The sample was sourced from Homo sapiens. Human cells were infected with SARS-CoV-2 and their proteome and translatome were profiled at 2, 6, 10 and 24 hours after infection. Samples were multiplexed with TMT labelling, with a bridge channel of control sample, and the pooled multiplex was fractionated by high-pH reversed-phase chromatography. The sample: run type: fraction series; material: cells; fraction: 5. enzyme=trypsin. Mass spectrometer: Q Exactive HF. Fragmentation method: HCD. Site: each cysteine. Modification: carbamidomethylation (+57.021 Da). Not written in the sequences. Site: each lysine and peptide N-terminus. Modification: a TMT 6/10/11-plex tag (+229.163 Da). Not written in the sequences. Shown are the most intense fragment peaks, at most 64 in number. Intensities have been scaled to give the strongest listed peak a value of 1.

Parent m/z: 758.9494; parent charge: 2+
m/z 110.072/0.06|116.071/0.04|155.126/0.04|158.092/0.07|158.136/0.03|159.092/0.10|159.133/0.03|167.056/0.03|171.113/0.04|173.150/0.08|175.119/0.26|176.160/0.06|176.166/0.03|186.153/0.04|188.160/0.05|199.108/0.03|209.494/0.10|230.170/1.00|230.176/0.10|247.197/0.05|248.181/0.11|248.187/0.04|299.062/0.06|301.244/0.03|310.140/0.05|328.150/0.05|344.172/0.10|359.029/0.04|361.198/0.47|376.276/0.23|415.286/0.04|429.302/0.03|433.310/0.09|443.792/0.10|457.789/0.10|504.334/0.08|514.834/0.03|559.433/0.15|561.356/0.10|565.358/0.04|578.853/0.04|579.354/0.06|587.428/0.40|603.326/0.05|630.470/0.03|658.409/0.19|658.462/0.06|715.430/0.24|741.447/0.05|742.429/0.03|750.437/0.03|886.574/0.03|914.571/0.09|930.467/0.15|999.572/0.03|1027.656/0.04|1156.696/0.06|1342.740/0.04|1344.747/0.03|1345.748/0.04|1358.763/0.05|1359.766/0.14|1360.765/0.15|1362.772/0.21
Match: KPTEIEWR 0.98
PTMs: only the fixed ones | Chemical formula: C64[13C]8H115N15[15N]2O18 | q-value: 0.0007 | Protein: Large ribosomal subunit protein uL24m (MRPL24, Q96A35) | Residues: 129-136 | Observed mass: 1515.884 Da | Residues whose order the peaks leave open: P2-E4
Ions assigned: 158.092: y1-NH3 | 159.092: imm W | 175.119: y1 | 230.170: cleaved tag | 310.140: int. PTE-H2O | 328.150: int. PTE | 344.172: y2-NH3 | 361.198: y2 | 457.789: b4²⁺ | 559.433: a1 | 578.853: b6²⁺ | 587.428: b1 | 603.326: y4 | 750.437: precursor-NH3²⁺ | 886.574: a4 | 914.571: b4 | 930.467: y7 | 1027.656: b5 | 1156.696: b6